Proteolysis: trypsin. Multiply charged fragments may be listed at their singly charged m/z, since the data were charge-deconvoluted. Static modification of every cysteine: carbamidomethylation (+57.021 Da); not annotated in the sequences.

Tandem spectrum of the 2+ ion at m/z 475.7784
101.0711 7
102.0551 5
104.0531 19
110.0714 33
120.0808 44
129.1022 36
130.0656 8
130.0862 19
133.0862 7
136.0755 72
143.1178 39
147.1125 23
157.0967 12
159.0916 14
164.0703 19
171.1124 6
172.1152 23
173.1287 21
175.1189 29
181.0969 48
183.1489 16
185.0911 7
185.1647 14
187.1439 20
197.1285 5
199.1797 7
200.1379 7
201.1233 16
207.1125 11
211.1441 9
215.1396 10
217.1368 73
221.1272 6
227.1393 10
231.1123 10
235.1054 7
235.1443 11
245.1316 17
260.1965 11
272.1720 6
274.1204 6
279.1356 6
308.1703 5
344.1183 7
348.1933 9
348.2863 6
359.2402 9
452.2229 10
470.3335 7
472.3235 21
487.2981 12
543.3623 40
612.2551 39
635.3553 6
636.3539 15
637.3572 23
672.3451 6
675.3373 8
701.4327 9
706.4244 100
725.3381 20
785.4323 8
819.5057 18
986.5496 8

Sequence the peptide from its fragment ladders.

Since the precursor at m/z 475.7784 has charge 2+, its neutral mass is 949.542 Da.

y-ion series, C-terminus onward, starting at 19.018 (water plus a proton):
y1 175.1189: +156.1011 = R
y3 359.2402: +184.1213 = a gap that fits A + L/I (order open)
y4 472.3235: +113.0833 = L/I
y5 543.3623: +71.0388 = A
y6 706.4244: +163.0621 = Y
y7 819.5057: +113.0813 = L/I
End of the y ladder to MH+: 131.04 = M

Sequence with mass gaps: MLYAL(184.1213 Da)R. L = Leu or Ile.

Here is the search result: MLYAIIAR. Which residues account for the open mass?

IA weighs 184.121, for the gap of 184.1213.
Total: 949.542 Da calculated, 949.542 Da from the precursor.

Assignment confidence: 0.99
Peaks accounted for:
mz,ion
175.1189,y1
359.2402,y3
472.3235,y4
543.3623,y5
706.4244,y6
819.5057,y7
245.1316,b2
217.1368,a2
348.1933,internal-LYA
104.0531,immonium M
136.0755,immonium Y